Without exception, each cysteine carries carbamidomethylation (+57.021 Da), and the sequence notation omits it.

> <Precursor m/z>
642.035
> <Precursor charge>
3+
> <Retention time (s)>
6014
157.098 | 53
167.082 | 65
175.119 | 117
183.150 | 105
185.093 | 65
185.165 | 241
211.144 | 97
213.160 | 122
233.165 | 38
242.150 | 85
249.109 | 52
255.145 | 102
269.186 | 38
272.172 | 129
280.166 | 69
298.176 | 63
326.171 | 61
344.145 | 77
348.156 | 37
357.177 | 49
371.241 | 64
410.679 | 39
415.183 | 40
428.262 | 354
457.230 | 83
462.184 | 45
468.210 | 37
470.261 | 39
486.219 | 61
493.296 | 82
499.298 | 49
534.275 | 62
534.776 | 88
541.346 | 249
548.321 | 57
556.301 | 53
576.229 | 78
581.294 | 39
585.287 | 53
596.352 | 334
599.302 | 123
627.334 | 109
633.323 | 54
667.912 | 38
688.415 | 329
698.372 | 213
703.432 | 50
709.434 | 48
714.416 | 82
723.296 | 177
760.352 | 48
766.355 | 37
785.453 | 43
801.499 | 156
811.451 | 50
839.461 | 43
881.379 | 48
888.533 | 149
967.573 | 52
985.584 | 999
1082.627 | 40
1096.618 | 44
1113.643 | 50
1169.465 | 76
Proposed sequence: LVEDVAALQPSLFLGVPR
Conf.: very strong, 99%
Monoisotopic mass: 1923.0829 Da
Share of listed intensity explained: 66%
Bonds covered: 15 of 17
Taxon: Chlamydomonas reinhardtii
Residues whose order the peaks leave open: L1-V2, E3-D4
Fragment assignments:
y9	985.584
y4	428.262
y6	688.415
y5	541.346
a2	185.165
b7	698.372
y7	801.499
y8	888.533
y2	272.172
b2	213.160
y1	175.119
b6	627.334
y2-17	255.145
internal LQ	242.150
b4	457.230
y9^2+	493.296
internal VED	344.145
internal PSL-18	280.166
internal PS	185.093
internal PS-18	167.082
y3	371.241
internal PSL	298.176
y10-18^2+	548.321
b5	556.301
internal GV	157.098
y9-18	967.573
y10	1113.643
b8	811.451
internal DVAA	357.177
y10-17	1096.618
internal EDVA	415.183

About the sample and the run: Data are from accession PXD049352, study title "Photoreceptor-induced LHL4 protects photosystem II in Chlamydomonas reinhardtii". Sampled organism(s): Chlamydomonas reinhardtii. Peptides were generated by digestion with trypsin. For these measurements the instrument was Orbitrap Exploris 480.